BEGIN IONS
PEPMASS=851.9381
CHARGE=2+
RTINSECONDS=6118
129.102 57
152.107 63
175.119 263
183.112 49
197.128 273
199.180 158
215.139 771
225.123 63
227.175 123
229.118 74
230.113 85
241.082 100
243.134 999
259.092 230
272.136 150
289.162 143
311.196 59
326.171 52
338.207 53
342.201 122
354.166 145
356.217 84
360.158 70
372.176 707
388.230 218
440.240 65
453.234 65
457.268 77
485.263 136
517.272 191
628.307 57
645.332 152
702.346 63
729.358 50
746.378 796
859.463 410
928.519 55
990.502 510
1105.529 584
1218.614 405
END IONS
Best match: LEEILDMITQEVNR [very strong]
Elemental formula: C72H123N19O26S | Precursor mass error: +0.5 ppm | Share of listed intensity explained: 91% | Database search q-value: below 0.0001 | Order taken from the database: L1-E2
What each peak is: b2 at 243.134, y6 at 746.378, a2 at 215.139, b3 at 372.176, y9 at 1105.529, y8 at 990.502, y7 at 859.463, y10 at 1218.614, y1 at 175.119, EE internal at 259.092, y3 at 388.230, y4 at 517.272, IL-CO internal at 199.180, y5 at 645.332, y2-NH3 at 272.136, b3-H2O at 354.166, y2 at 289.162, b4 at 485.263, IL internal at 227.175, ILD internal at 342.201, EE-H2O internal at 241.082, TQ internal at 230.113, EIL internal at 356.217, a4 at 457.268, LD internal at 229.118, LDM internal at 360.158, b2-H2O at 225.123, y5-NH3 at 628.307, EIL-H2O internal at 338.207, y6-NH3 at 729.358

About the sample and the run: The biological material was derived from Priestia megaterium NBRC 15308 = ATCC 14581. Sample details: strain: NBRC 15308 (ATCC 14581). The protease here was trypsin. The measurements were made on Q Exactive.